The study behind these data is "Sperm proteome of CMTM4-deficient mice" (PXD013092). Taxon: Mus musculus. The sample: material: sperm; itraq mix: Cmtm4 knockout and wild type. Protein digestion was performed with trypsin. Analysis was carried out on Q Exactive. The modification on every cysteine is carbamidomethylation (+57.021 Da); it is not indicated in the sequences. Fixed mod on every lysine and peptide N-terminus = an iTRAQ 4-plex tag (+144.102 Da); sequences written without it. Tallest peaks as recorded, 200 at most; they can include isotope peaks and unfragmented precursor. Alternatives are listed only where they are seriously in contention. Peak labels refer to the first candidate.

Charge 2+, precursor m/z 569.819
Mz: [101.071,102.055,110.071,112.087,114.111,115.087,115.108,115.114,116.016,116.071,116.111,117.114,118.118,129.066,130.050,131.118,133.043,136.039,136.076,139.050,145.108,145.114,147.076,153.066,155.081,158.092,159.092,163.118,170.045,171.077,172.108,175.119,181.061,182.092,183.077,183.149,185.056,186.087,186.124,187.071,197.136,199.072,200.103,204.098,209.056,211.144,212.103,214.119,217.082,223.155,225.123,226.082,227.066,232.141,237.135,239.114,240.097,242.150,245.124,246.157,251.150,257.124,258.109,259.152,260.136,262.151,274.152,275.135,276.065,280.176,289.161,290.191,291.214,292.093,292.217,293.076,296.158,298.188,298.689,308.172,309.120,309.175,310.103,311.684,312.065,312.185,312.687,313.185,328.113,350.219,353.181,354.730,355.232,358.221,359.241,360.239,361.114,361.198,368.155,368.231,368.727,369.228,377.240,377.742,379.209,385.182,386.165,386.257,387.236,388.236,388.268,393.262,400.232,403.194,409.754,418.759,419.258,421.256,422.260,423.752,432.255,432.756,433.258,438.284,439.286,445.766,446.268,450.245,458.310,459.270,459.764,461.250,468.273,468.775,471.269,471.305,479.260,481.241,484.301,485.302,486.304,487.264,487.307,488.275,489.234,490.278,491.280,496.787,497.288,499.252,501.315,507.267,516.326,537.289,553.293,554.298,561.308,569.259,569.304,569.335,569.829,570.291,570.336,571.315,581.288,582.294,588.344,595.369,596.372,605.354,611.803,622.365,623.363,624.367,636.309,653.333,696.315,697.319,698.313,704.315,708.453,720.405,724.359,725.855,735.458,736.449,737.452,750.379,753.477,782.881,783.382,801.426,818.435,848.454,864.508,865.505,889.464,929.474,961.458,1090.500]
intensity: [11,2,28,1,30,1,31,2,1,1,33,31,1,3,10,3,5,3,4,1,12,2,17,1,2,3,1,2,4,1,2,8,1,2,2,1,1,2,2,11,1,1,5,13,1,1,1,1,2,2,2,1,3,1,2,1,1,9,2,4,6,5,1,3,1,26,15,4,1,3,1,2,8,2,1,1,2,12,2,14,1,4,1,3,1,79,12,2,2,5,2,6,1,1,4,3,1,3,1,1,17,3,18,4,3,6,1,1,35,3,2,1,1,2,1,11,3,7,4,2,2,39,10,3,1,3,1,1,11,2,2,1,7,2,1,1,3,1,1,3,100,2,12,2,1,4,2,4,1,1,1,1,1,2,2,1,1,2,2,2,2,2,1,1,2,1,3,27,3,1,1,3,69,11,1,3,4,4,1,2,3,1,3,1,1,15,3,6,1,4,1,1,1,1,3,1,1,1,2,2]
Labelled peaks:
| m/z | ion |
|---|---|
| 147.076 | y1 +Q |
| 204.098 | y2 +G |
| 275.135 | y3 +A |
| 403.194 | y4 +Q |
| 653.333 | y6 +HI |
| 274.152 | b1 +E |
| 387.236 | b2 +I |
| 486.304 | b3 +V |
| 623.363 | b4 +H |
| 312.185 | b4++ |
| 736.449 | b5 +I |
| 368.727 | b5++ |
| 864.508 | b6 +Q |
| 432.756 | b6++ |
| 468.273 | b7++ +A |
| 496.787 | b8++ +G |
| 129.066 | y1-H2O |
| 130.050 | y1-NH3 |
| 186.087 | y2-H2O |
| 187.071 | y2-NH3 |
| 257.124 | y3-H2O |
| 258.109 | y3-NH3 |
| 385.182 | y4-H2O |
| 386.165 | y4-NH3 |
| 499.252 | y5-NH3 |
| 636.309 | y6-NH3 |
| 848.454 | y8-NH3 |
| 605.354 | b4-H2O |
| 423.752 | b6-H2O++ |
| 459.270 | b7-H2O++ |
| 459.764 | b7-NH3++ |
| 488.275 | b8-NH3++ |
| 246.157 | a1 |
| 359.241 | a2 |
| 458.310 | a3 |
| 595.369 | a4 |
| 708.453 | a5 |
| 561.308 | precursor-NH3++ |
| 172.108 | internal-QA-CO |
| 200.103 | internal-QA |
| 223.155 | internal-HI-CO |
| 237.135 | internal-VH |
| 242.150 | internal-IQ |
| 251.150 | internal-HI |
| 313.185 | internal-IQA |
| 350.219 | internal-IVH |
| 379.209 | internal-HIQ |
| 450.245 | internal-HIQA |
| 101.071 | imm. Q |
| 102.055 | imm. E |
| 110.071 | imm. H |
| 145.108 | intact tag |
| 114.111 | reporter |
| 115.108 | reporter |
| 115.114 | reporter |
| 116.111 | reporter |
| 117.114 | reporter |
| 118.118 | reporter isotope |
| 312.687 | b4++ isotope |
| 369.228 | b5++ isotope |
| 388.236 | b2 isotope |
| 433.258 | b6++ isotope |
| 468.775 | b7++ isotope |
| 487.307 | b3 isotope |
| 497.288 | b8++ isotope |
| 596.372 | a4 isotope |
| 624.367 | b4 isotope |
| 737.452 | b5 isotope |
| 865.505 | b6 isotope |
Candidates, best first:
#1 EIVHIQAGQ - about even, 50%
#2 EIVHLQAGQ - about even, 50%
These differ only by I and L, which have the same mass.
Observed mass: 1137.623 Da